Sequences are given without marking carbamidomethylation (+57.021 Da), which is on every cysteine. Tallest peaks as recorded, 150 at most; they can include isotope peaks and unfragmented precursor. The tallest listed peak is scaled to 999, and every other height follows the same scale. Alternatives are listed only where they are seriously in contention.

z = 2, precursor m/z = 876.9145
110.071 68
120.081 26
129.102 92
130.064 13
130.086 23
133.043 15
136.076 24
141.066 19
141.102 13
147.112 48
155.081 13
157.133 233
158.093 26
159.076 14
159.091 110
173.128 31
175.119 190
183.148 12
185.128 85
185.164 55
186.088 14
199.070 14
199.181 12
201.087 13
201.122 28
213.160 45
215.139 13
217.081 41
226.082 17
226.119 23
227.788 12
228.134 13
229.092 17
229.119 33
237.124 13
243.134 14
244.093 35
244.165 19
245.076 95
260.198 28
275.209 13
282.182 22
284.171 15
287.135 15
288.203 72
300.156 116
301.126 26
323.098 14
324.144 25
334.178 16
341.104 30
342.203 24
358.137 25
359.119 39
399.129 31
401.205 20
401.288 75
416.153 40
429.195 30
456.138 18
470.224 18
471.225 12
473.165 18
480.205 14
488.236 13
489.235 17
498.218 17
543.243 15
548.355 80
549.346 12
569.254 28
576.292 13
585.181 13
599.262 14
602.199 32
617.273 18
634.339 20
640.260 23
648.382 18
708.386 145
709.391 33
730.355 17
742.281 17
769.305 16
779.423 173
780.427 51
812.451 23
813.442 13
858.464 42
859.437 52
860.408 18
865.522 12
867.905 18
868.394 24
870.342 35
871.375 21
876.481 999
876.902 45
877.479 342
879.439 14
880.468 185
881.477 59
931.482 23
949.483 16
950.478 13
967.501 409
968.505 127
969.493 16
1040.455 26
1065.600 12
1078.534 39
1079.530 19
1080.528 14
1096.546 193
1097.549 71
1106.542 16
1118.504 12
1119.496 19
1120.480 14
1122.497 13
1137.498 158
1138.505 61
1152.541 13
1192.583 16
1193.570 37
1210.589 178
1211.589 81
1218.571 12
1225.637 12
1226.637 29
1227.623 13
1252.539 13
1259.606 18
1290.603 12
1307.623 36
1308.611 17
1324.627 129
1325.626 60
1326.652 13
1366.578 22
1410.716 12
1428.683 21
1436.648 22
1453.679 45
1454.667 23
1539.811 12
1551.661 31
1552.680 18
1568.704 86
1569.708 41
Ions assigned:
F immonium	120.081
C(cam) immonium	133.043
a2	157.133
y1-NH3	158.093
y1	175.119
b2	185.128
ES-H2O internal	199.070
ID-CO internal	201.122
ES internal	217.081
EN-H2O internal	226.082
NN internal	229.092
ID internal	229.119
EN internal	244.093
DE internal	245.076
y2	288.203
b3	300.156
ENN internal	358.137
DEN internal	359.119
a4	401.205
y3	401.288
b4	429.195
DENN internal	473.165
b5	543.243
y4	548.355
b6-NH3	640.260
y5	708.386
y5 iso1	709.391
b7-NH3	769.305
y6	779.423
y6 iso1	780.427
parent-H2O++	867.905
parent-NH3++	868.394
y7	880.468
y7 iso1	881.477
y8-H2O	949.483
y8	967.501
y8 iso1	968.505
y9-H2O	1078.534
y9-H2O iso1	1079.530
y9-H2O iso2	1080.528
y9	1096.546
y9 iso1	1097.549
y10-H2O	1192.583
y10-NH3	1193.570
y10	1210.589
y10 iso1	1211.589
y11	1324.627
y11 iso1	1325.626
y12-NH3	1436.648
y12	1453.679
y13-NH3	1551.661
y13	1568.704
y13 iso1	1569.708
Interpretation: AIDENNESTACFLIR
Confidence: confident, 99%
Modified residues: only the fixed ones; Chemical formula: C73H117N21O27S; Calculated monoisotopic mass: 1751.8148 Da; Explained intensity: 50%; Protein: Rabankyrin-5 (Ankfy1, B7ZP20); Location: 732-746; Observed mass: 1751.814 Da; Order taken from the database: A1-I2
Apparently also in the isolation window: LVEALCAEHQINLIK, charge 2, m/z 875.98; its peaks: y1 147.112, b2 213.160, y2 260.198, b3 342.203, y7 865.522, y9 1065.600, y10 1225.637

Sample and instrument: The origin of the sample is Mus musculus. The study asks how changes in global protein synthesis rates alter protein degradation and dilution rates in mammalian cells. It combines live-cell imaging and modelling with label-free proteomics of mouse fibroblasts (NIH/3T3) and mouse embryonic stem cells (CGR8) treated with cycloheximide or DMSO vehicle. Protein digestion was performed with trypsin. Spectra were acquired by HCD fragmentation; the instrument was Orbitrap Exploris 480.